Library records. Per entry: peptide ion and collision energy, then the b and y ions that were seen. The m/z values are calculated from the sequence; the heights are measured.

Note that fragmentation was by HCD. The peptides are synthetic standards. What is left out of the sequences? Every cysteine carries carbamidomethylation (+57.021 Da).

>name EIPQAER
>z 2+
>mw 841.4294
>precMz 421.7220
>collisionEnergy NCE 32
|n|m/z|norm. int.|annotation|
|---|---|---|---|
|1|175.1190|15|y1|
|2|243.1339|6|b2|
|3|300.6586|91|y5++|
|4|304.1616|3|y2|
|5|375.1987|31|y3|
|6|503.2572|37|y4|
|7|600.3100|100|y5|
END

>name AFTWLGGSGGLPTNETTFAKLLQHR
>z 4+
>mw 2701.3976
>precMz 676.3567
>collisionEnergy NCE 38
|n|m/z|norm. int.|annotation|
|---|---|---|---|
|1|175.1190|54|y1|
|2|219.1128|36|b2|
|3|312.1779|30|y2|
|4|320.1605|32|b3|
|5|397.7534|4|y6++|
|6|433.2720|7|y7++|
|7|440.2365|49|y3|
|8|506.2398|6|b4|
|9|506.8062|11|y8++|
|10|552.6337|10|y14+++|
|11|553.3205|69|y4|
|12|557.3300|15|y9++|
|13|607.8538|19|y10++|
|14|619.3239|7|b5|
|15|628.3427|3|y17+++|
|16|666.4045|84|y5|
|17|672.3751|17|y11++|
|18|729.3966|37|y12++|
|19|779.9205|53|y13++|
|20|794.4995|57|y6|
|21|828.4468|100|y14++|
|22|865.5366|67|y7|
|23|934.4418|7|b10|
|24|942.0103|4|y17++|
|25|1012.6050|52|y8|
|26|1042.5479|4|y20++|
|27|1113.6527|47|y9|
|28|1214.7004|36|y10|
|29|1343.7430|11|y11|
|30|1457.7859|8|y12|
|31|1558.8336|4|y13|
|32|1655.8864|4|y14|
END

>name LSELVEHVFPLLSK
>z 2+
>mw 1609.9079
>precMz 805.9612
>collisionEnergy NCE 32
|n|m/z|norm. int.|annotation|
|---|---|---|---|
|1|147.1128|31|y1|
|2|201.1234|21|b2|
|3|234.1448|99|y2|
|4|330.1660|73|b3|
|5|347.2289|42|y3|
|6|443.2500|33|b4|
|7|454.2478|3|b8++|
|8|460.3130|7|y4|
|9|470.7844|13|y8++|
|10|527.7820|6|b9++|
|11|535.3057|8|y9++|
|12|542.3184|10|b5|
|13|557.3657|100|y5|
|14|576.3084|12|b10++|
|15|584.8398|13|y10++|
|16|632.8505|3|b11++|
|17|641.3819|19|y11++|
|18|671.3610|8|b6|
|19|689.3925|3|b12++|
|20|704.4341|61|y6|
|21|705.9032|15|y12++|
|22|749.4192|25|y13++|
|23|803.5026|30|y7|
|24|808.4199|40|b7|
|25|907.4883|59|b8|
|26|940.5615|48|y8|
|27|1054.5568|62|b9|
|28|1069.6040|56|y9|
|29|1151.6095|8|b10|
|30|1168.6725|30|y10|
|31|1264.6936|32|b11|
|32|1281.7566|8|y11|
|33|1377.7777|15|b12|
|34|1410.7991|4|y12|
|35|1464.8097|3|b13|
|36|1497.8312|2|y13|
END

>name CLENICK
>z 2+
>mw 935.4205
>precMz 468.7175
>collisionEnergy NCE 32
|n|m/z|norm. int.|annotation|
|---|---|---|---|
|1|147.1128|33|y1|
|2|274.1220|31|b2|
|3|307.1435|100|y2|
|4|403.1646|16|b3|
|5|420.2275|21|y3|
|6|517.2075|13|b4|
|7|534.2704|33|y4|
|8|630.2916|5|b5|
|9|663.3130|88|y5|
|10|776.3971|22|y6|
END

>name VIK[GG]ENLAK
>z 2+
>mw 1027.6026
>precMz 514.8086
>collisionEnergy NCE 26
|n|m/z|norm. int.|annotation|
|---|---|---|---|
|1|147.1128|7|y1|
|2|213.1598|21|b2|
|3|218.1499|7|y2|
|4|331.2340|2|y3|
|5|408.7323|18|y6++|
|6|445.2769|6|y4|
|7|455.2976|6|b3|
|8|465.2744|39|y7++|
|9|574.3195|24|y5|
|10|584.3402|2|b4|
|11|698.3832|1|b5|
|12|811.4672|5|b6|
|13|816.4574|100|y6|
|14|882.5043|5|b7|
|15|929.5414|11|y7|
END